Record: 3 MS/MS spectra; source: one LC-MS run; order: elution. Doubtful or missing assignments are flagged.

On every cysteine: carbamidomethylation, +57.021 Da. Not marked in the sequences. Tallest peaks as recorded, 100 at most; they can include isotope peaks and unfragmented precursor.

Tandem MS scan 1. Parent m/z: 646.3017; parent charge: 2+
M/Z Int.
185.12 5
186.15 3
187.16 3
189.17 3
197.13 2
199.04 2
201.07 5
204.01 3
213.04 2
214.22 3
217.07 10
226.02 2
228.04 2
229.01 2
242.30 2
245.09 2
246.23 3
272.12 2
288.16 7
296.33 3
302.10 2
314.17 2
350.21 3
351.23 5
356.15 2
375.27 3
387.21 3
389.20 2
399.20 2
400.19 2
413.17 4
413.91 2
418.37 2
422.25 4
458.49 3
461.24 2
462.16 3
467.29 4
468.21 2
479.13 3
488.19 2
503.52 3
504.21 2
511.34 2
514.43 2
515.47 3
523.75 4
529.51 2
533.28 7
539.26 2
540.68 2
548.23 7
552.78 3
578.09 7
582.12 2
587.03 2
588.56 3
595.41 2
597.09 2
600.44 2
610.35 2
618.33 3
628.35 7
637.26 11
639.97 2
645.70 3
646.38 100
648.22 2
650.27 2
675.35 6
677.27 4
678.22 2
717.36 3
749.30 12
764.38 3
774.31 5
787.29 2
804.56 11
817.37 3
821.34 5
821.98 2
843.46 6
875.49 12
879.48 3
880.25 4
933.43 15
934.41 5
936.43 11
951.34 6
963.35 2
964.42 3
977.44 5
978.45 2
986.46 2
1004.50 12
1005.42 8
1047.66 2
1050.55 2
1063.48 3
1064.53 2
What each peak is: 515.47 y4, 675.35 y5, 804.56 y6, 875.49 y7, 1004.50 y8, 217.07 b2, 488.19 b5, 199.04 b2-H2O, 399.20 b4-H2O, 189.17 a2, 389.20 a4, 637.26 p-H2O++, 1005.42 y8 13C
Rank 1: TDAEAECNILR
Probability: 99%

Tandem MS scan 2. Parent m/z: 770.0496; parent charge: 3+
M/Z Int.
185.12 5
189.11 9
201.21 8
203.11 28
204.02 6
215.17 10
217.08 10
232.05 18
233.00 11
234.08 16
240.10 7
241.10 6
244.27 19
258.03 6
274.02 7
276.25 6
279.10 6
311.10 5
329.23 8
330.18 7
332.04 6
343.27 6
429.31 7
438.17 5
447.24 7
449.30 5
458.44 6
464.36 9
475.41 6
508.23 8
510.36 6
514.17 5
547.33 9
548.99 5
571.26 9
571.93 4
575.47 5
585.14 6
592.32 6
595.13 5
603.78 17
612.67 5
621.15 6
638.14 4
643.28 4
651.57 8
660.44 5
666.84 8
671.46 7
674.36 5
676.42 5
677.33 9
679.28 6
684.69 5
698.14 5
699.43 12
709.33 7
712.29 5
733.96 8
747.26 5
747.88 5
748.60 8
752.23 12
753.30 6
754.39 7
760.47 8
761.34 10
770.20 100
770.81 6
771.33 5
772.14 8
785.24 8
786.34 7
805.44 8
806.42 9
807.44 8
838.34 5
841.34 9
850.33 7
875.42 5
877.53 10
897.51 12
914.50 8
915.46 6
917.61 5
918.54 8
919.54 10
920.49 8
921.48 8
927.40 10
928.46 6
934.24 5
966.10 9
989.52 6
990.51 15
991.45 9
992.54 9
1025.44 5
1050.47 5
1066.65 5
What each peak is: 927.40 y7, 571.26 b10++, 748.60 b14++, 244.27 b2 or y2-H2O, 464.36 y7++ or b8++, 928.46 y7 13C
Rank 1: DQEVLLQTGRALGNICYDSR
Probability: 45%

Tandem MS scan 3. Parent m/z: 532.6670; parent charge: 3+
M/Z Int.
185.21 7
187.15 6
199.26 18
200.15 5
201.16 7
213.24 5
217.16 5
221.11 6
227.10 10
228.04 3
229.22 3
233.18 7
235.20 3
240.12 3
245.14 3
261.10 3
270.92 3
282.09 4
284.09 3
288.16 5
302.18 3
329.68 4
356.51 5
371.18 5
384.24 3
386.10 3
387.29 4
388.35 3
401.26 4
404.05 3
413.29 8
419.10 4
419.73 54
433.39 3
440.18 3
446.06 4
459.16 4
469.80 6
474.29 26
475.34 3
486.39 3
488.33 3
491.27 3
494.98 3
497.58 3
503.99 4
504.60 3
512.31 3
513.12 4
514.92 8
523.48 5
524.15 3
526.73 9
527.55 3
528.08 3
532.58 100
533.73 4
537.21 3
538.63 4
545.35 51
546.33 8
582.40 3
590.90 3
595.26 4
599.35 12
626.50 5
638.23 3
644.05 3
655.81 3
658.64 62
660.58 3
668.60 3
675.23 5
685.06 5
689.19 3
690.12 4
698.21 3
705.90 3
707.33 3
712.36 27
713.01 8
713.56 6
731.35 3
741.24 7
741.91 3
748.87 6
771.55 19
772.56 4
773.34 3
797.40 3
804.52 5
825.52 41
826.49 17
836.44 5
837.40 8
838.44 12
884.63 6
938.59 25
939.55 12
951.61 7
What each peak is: 288.16 y2, 387.29 y3, 474.29 y4, 545.35 y5, 658.64 y6, 771.55 y7, 884.63 y8, 384.24 b4, 599.35 b7, 712.36 b8, 825.52 b9, 413.29 b9++, 938.59 b10, 469.80 b10++, 475.34 y4 13C, 546.33 y5 13C, 772.56 y7 13C, 826.49 b9 13C, 939.55 b10 13C
Rank 1: KAPSASGLLILASVIR
Probability: 99%

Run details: Organism of origin: Mus musculus. Sample details: material: oncogene-expressing (E1A, HRas G12V) mouse embryonic fibroblasts; genotype: Rnf144b knockdown (shRNA); medium: DMEM with 10% FBS. Peptides were produced with trypsin as the protease. Data were collected with HCD fragmentation on Orbitrap Eclipse. Fragments were measured at unit resolution, so match them within 0.5 m/z.